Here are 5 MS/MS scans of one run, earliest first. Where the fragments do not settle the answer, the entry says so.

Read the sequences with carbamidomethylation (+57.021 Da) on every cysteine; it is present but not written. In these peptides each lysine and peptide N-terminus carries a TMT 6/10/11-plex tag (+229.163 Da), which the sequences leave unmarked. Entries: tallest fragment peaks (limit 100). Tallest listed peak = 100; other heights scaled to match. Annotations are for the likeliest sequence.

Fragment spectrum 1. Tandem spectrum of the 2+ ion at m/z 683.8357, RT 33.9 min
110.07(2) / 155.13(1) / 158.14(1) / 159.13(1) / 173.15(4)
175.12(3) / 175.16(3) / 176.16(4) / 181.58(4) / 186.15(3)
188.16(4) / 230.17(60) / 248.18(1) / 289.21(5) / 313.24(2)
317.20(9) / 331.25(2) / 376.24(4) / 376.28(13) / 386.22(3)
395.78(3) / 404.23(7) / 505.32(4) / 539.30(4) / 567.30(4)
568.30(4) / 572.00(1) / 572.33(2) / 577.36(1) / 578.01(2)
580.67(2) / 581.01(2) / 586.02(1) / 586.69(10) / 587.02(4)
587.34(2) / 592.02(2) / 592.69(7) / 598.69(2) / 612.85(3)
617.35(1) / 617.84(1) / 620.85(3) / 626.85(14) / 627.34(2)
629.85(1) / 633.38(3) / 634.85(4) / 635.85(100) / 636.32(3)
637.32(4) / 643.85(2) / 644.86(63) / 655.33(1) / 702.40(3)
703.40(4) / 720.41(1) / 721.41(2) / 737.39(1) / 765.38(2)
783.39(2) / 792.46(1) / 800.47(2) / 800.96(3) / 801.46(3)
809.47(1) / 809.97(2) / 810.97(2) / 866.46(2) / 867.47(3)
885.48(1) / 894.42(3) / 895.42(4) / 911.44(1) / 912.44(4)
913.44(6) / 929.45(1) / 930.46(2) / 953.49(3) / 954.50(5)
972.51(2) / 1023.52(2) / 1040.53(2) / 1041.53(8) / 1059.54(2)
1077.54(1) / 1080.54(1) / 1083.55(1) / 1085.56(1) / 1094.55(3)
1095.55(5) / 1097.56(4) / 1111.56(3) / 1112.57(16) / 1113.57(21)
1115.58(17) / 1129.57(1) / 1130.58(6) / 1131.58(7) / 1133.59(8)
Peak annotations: y1 +K (376.28) | y2 +E (505.32) | y3 +Q (633.38) | b1 +S (317.20) | b2 +S (404.23) | b3 +Y (567.30) | y4-H3PO4 (702.40) | b2-H2O (386.22) | b4-H3PO4 (636.32) | a1 (289.21) | a2 (376.24) | a3 (539.30) | precursor-H3PO4 2+ (634.85) | cleaved tag (230.17)
Peptide matches:
#1 SSYS(+79.97)QEK (confidence 0.85)

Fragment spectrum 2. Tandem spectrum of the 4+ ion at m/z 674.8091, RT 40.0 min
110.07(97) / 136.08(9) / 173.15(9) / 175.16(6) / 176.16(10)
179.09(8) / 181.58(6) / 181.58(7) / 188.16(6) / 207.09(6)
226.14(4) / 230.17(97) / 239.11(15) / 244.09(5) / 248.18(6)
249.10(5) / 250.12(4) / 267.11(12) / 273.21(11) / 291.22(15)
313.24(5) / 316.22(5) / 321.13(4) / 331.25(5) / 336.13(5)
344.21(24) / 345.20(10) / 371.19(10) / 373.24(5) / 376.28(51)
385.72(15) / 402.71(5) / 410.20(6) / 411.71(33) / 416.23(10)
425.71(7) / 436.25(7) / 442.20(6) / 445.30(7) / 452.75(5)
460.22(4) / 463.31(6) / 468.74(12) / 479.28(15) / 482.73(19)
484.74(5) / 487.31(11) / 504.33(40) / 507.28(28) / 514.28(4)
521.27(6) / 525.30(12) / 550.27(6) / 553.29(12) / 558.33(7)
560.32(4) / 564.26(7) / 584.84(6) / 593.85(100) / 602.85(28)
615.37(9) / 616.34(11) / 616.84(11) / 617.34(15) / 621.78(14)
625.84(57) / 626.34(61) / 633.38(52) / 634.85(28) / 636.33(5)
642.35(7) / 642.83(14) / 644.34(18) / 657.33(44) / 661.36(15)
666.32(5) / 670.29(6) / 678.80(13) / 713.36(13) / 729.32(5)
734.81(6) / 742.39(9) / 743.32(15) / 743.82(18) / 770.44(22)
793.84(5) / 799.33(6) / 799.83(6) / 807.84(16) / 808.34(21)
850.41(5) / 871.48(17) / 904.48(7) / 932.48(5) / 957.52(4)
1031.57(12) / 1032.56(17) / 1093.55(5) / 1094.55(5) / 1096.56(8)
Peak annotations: y1 +K (376.28) | y2 +Q (504.33) | y3 +E (633.38) | y4 +H (770.44) | y4 2+ (385.72) | y5 +T (871.48) | y5 2+ (436.25) | b1 +N (344.21) | b2 +Y (507.28) | b3 +H (644.34) | y2-NH3 (487.31) | y3-H2O (615.37) | b4-H3PO4 (713.36) | b5-H3PO4 (850.41) | b5-H3PO4 2+ (425.71) | b6-H3PO4 2+ (482.73) | b7-H3PO4 2+ (564.26) | b8-H3PO4 2+ (621.78) | b9-H3PO4 2+ (678.80) | b10-H3PO4 2+ (743.32) | b11-H3PO4 2+ (807.84) | a1 (316.22) | a2 (479.28) | a3 (616.34) | imm(H) (110.07) | imm(Y) (136.08) | cleaved tag (230.17) | b10-H3PO4 2+ iso1 (743.82) | b11-H3PO4 2+ iso1 (808.34)
Peptide matches:
#1 NYHS(+79.97)HNYDNEEITHEQK (confidence 0.99)

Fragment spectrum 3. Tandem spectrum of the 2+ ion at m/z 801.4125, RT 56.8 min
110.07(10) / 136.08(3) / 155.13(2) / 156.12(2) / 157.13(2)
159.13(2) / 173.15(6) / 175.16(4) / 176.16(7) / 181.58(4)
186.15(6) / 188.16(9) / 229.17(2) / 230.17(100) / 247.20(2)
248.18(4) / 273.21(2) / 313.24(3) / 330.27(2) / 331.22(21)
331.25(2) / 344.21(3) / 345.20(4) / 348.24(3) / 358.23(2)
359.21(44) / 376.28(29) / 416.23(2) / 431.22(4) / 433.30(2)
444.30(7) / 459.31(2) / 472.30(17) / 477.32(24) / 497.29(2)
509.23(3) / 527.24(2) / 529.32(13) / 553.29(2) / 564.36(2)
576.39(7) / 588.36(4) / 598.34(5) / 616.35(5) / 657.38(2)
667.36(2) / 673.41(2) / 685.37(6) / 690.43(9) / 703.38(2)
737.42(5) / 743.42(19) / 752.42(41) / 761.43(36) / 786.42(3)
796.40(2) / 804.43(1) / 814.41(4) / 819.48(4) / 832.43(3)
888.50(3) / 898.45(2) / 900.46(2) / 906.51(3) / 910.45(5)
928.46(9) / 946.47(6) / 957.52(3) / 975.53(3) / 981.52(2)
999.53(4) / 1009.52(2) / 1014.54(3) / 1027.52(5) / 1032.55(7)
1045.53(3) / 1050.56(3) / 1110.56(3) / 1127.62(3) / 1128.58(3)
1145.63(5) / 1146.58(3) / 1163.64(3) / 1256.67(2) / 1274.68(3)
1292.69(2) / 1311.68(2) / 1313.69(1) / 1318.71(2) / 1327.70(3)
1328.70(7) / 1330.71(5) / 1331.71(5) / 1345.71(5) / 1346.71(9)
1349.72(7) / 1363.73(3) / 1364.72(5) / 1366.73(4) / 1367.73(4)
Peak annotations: y1 +K (376.28) | y2 +T (477.32) | y3 +V (576.39) | y4 +N (690.43) | y5 +E (819.48) | b1 +E (359.21) | b2 +L (472.30) | b3 +G (529.32) | b4 +S (616.35) | y2-H2O (459.31) | y4-NH3 (673.41) | y6-H3PO4 (888.50) | y7-H3PO4 (975.53) | y8-H3PO4 (1032.55) | y9-H3PO4 (1145.63) | b4-H2O (598.34) | b5-H3PO4 (685.37) | b6-H3PO4 (814.41) | b7-H3PO4 (928.46) | b8-H3PO4 (1027.52) | b9-H3PO4 (1128.58) | a1 (331.22) | a2 (444.30) | a4 (588.36) | precursor-H3PO4 2+ (752.42) | cleaved tag (230.17)
Peptide matches:
#1 ELGSS(+79.97)ENVTK (confidence 0.65)
#2 ELGS(+79.97)SENVTK (confidence 0.35)
Localization is not certain.

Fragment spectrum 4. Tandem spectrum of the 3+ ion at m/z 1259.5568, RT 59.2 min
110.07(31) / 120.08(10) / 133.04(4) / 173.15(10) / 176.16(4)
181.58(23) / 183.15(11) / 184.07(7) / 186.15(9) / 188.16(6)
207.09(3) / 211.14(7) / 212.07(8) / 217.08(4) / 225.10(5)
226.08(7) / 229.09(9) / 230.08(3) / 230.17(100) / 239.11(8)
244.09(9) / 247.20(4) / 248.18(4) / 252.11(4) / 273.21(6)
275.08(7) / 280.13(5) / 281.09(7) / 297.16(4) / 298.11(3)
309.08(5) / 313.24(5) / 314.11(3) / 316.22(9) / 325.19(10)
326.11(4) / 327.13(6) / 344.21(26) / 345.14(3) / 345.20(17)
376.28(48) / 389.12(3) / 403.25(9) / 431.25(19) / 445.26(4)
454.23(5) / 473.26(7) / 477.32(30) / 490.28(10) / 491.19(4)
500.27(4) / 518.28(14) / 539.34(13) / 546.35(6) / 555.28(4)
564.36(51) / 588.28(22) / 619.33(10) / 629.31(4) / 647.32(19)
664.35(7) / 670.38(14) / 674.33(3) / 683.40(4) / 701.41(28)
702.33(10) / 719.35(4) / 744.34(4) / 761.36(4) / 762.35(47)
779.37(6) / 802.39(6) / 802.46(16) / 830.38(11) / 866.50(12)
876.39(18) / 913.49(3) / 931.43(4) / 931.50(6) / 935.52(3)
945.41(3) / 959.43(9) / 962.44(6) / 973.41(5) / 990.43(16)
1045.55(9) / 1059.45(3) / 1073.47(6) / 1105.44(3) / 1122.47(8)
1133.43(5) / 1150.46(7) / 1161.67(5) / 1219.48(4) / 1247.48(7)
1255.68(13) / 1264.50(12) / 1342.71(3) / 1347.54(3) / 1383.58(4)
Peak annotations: y1 +K (376.28) | y2 +T (477.32) | y3 +S (564.36) | y4 +H (701.41) | y5 +T (802.46) | y6 +E (931.50) | y7 +N (1045.55) | y9 +PI (1255.68) | y10 +S (1342.71) | b1 +N (344.21) | b2 +S (431.25) | b3 +S (518.28) | b4 +E (647.32) | b5 +D (762.35) | b6 +N (876.39) | b7 +N (990.43) | b8 +C (1150.46) | b9 +N (1264.50) | y3-H2O (546.35) | y4-H2O (683.40) | y6-H2O (913.49) | b3-H2O (500.27) | b4-H2O (629.31) | b5-H2O (744.34) | b7-NH3 (973.41) | b8-NH3 (1133.43) | b9-NH3 (1247.48) | a1 (316.22) | a2 (403.25) | a3 (490.28) | a4 (619.33) | a7 (962.44) | a8 (1122.47) | internal PI-CO (183.15) | internal HS-H2O (207.09) | internal PI (211.14) | internal SE (217.08) | internal HS (225.10) | internal EN-H2O (226.08) | internal NN (229.09) | internal DN (230.08) | internal TH (239.11) | internal EN (244.09) | internal NC (275.08) | internal PIN (325.19) | internal NET-H2O (327.13) | internal NET (345.14) | internal NNC (389.12) | internal PINE (454.23) | internal PINET (555.28) | imm(H) (110.07) | imm(F) (120.08) | imm(C(cam)) (133.04) | cleaved tag (230.17)
Peptide matches:
#1 NSSEDNNCNFS(+79.97)ENNISNNASPINETHSTK (confidence 0.55)
#2 NSSEDNNCNFSENNIS(+79.97)NNASPINETHSTK (confidence 0.30)
#3 NSSEDNNCNFSENNISNNAS(+79.97)PINETHSTK (confidence 0.10)
Localization is not certain.

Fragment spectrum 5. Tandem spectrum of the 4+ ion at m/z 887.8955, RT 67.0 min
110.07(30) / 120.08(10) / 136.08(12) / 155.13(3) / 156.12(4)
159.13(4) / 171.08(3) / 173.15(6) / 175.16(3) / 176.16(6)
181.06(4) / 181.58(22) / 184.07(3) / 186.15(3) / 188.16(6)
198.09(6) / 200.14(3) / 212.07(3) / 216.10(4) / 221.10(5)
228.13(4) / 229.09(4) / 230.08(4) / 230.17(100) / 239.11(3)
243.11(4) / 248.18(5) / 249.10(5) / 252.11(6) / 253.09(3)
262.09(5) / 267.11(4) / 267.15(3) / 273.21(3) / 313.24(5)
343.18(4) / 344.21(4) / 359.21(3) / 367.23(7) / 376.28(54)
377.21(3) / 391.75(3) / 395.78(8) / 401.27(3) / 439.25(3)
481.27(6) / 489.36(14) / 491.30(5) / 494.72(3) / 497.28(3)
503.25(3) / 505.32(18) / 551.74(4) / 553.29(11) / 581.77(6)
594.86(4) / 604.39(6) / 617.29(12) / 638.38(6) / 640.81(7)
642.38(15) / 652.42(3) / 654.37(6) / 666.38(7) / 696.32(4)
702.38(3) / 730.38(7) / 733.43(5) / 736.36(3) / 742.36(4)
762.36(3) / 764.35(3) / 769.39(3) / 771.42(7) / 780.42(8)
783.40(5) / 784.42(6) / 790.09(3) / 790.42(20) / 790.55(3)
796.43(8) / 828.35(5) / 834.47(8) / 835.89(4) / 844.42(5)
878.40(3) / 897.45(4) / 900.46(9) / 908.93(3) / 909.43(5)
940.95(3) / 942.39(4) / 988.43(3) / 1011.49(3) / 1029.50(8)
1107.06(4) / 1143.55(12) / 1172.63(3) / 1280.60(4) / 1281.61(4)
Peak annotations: y1 +K (376.28) | y2 +E (505.32) | y3 +H (642.38) | y4 +E (771.42) | y5 +E (900.46) | y6 +E (1029.50) | y7 +N (1143.55) | y8 +H (1280.60) | y8 2+ (640.81) | y12 2+ (908.93) | b1 +M(+15.99) (377.21) | b5 (828.35) | b6 +N (942.39) | y6-H2O (1011.49) | y9-NH3 2+ (696.32) | b3-H3PO4 (503.25) | b4-H3PO4 (617.29) | b5-H3PO4 (730.38) | b5-CH4SO (764.35) | b6-H3PO4 (844.42) | b6-CH4SO (878.40) | imm(H) (110.07) | imm(F) (120.08) | cleaved tag (230.17) | y12 2+ iso1 (909.43) | y8 iso1 (1281.61)
Peptide matches:
#1 M(+15.99)GS(+79.97)NLNTSNNM(+15.99)NIFFNQHNEEEHEK (confidence 0.99)

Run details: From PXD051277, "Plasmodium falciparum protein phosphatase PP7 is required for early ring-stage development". Source organism: Plasmodium falciparum 3D7. Saponin-lysed schizont pellets, urea lysis, LysC/trypsin digestion, TMT10plex labelling and pooling, SMOAC (TiO2 then Fe-NTA) phosphopeptide enrichment, basic reversed-phase fractionation; Orbitrap Eclipse with HCD MS2 or SPS-MS3 acquisition. Recorded for this sample: strain: 3D7 DiCre PP7-HA:loxP; material: schizonts (saponin-lysed parasite pellet); medium: RPMI 1640 with Albumax II in human erythrocytes; extract: SMOAC phosphopeptide enrichment, basic reversed-phase fractionation; tmt channels: vehicle (DMSO) vs rapamycin-induced PP7 disruption, 5 each; fraction: fraction 4. Proteolysis: trypsin. Run on Orbitrap Eclipse, fragmented with HCD.